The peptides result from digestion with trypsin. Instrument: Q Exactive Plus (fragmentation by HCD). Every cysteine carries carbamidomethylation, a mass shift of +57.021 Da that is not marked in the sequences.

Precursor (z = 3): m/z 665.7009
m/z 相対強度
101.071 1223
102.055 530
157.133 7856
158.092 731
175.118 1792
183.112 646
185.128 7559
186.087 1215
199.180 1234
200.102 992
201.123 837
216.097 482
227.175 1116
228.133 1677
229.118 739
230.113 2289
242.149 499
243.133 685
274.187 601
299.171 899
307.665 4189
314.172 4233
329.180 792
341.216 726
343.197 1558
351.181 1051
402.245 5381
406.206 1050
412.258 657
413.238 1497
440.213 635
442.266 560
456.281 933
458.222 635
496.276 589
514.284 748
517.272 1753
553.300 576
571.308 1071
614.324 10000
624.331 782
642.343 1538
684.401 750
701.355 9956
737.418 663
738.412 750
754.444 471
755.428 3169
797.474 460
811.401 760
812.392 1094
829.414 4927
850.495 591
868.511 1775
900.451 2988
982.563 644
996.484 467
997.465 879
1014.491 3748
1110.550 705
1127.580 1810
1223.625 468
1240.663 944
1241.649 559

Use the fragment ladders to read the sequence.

The precursor sits at m/z 665.7009 with charge 3+, so the neutral mass is 1994.081 Da.

y series | from C-terminus | start H2O + H+ (19.018):
y1 175.118: +156.100 = R
y2 274.187: +99.069 = V
y? 402.245: +128.058 = a gap consistent with Q, or A + G
y? 517.272: +115.027 = D
y? 614.324: +97.052 = P
y? 701.355: +87.031 = S
y? 829.414: +128.059 = Q
y? 900.451: +71.037 = A
y? 1014.491: +114.040 = N
y? 1127.580: +113.089 = L/I
y? 1240.663: +113.083 = L/I
Step from the final y ion to the whole peptide (MH+): 754.43 = an unread stretch

b ladder (N-terminus first), start = proton (1.007):
b2 185.128: +184.121 = a gap consistent with A + L/I
b3 314.172: +129.044 = E
b4 413.238: +99.066 = V
b5 514.284: +101.046 = T
b6 642.343: +128.059 = Q
b7 755.428: +113.085 = L/I
b8 868.511: +113.083 = L/I

From these steps alone: [gap 184.121]EVTQLLLNAQSPD[gap 128.058]VR. Each L may be isoleucine.

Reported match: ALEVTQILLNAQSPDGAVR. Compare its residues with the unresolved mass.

Gap 184.121 -> AL (184.121)
Gap 128.058 -> GA (128.059)
Total: 1994.080 Da calculated, 1994.081 Da from the precursor.

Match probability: 0.99
Ion assignments: 101.071 immonium Q | 102.055 immonium E | 157.133 a2 | 158.092 y1-NH3 | 175.118 y1 | 183.112 int VT-H2O | 185.128 b2 | 186.087 int NA | 199.180 int IL-CO | 200.102 int AQ | 201.123 int VT | 216.097 int QS | 227.175 int IL | 228.133 int LN | 229.118 int EV | 230.113 int TQ | 242.149 int QI | 243.133 int LE | 274.187 y2 | 299.171 int LNA | 307.665 y6(2+) | 314.172 b3 | 329.180 int VTQ | 341.216 int LLN | 343.197 int TQI | 351.181 y7(2+) | 402.245 y4 | 406.206 y8-H2O(2+) | 413.238 b4 | 440.213 int PDGAV | 442.266 int VTQI | 456.281 int TQIL | 458.222 int EVTQ | 496.276 b5-H2O | 514.284 b5 | 517.272 y5 | 614.324 y6 | 624.331 b6-H2O | 642.343 b6 | 701.355 y7 | 737.418 b7-H2O | 755.428 b7 | 811.401 y8-H2O | 812.392 y8-NH3 | 829.414 y8 | 850.495 b8-H2O | 868.511 b8 | 900.451 y9 | 996.484 y10-H2O | 997.465 y10-NH3 | 1014.491 y10 | 1110.550 y11-NH3 | 1127.580 y11 | 1223.625 y12-NH3 | 1240.663 y12